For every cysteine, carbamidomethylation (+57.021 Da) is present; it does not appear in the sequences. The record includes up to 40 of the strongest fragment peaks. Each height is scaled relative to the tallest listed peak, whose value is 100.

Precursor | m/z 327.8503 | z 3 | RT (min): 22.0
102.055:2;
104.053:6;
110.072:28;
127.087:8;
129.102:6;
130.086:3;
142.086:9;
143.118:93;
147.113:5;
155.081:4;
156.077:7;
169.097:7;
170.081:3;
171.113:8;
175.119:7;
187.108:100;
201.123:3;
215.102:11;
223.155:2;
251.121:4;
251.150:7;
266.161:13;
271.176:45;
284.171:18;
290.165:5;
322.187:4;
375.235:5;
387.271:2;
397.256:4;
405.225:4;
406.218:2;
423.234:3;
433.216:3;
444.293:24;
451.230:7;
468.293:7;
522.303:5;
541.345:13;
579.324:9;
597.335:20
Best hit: GIDVEALHK
ID confidence: 99%
Matched intensity: 45% | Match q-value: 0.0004 | Protein: Complement C3 isoform X1 (LOC106564830, A0A1S3L7F1) | Protein positions: 383-391 | Residues the ladder does not order: G1-I2, D3-V4
Peak annotations: 102.055 imm E; 110.072 imm H; 129.102 y(1)-H2O; 130.086 y(1)-NH3; 143.118 a(2); 147.113 y(1); 171.113 b(2); 266.161 y(2)-H2O; 284.171 y(2); 290.165 y(5)-H2O++; 322.187 int. ALH; 397.256 y(3); 406.218 y(7)++; 451.230 int. EALH; 468.293 y(4); 579.324 y(5)-H2O; 597.335 y(5)

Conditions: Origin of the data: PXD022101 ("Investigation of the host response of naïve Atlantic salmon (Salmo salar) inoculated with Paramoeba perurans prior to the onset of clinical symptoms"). The sample was sourced from Salmo salar. Proteins were digested with trypsin. The peptide ions were fragmented by HCD; the mass spectrometer was Q Exactive.